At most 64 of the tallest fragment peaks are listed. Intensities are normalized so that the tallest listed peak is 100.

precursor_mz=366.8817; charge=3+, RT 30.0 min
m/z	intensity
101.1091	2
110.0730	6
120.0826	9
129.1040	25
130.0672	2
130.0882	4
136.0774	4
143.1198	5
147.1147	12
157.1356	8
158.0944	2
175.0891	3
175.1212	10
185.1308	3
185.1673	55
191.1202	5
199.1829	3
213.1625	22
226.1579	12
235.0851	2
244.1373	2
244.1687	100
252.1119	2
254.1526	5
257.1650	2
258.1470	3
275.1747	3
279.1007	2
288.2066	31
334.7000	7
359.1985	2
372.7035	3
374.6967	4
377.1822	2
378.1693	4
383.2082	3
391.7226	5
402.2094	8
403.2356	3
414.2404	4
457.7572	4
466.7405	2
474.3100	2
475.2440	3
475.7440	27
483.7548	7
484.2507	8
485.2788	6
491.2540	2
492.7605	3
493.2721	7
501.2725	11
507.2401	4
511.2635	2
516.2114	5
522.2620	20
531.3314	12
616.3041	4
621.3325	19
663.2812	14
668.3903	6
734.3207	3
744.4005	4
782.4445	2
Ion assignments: {"y1": 147.1147, "y2": 275.1747, "y4": 501.2725, "y5": 616.3041, "y6": 744.4005, "y6^2+": 372.7035, "y8^2+": 457.7572, "y9^2+": 493.2721, "b2": 185.1308, "y1-H2O": 129.1040, "y1-NH3": 130.0882, "y2-H2O": 257.1650, "y2-NH3": 258.1470, "y4-NH3": 484.2507, "a2": 157.1356, "Imm-K": 101.1091}
Potential peptides: {"LAGIKDPEQK": 0.90}
Modified residues: none
Precursor mass error: +13.8 ppm
Intensity explained: 18%
Bonds covered: 7 of 9
Precursor neutral mass: 1097.623 Da

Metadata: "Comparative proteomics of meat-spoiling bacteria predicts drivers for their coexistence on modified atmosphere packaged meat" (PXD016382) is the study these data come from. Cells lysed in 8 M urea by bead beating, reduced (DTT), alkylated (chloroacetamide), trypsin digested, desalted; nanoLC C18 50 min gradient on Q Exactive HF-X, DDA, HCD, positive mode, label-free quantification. Sample conditions: material: bacterial cells; medium: meat simulation medium; time: exponential growth phase. Proteolysis was carried out with trypsin. Run on Q Exactive HF-X, fragmented with HCD.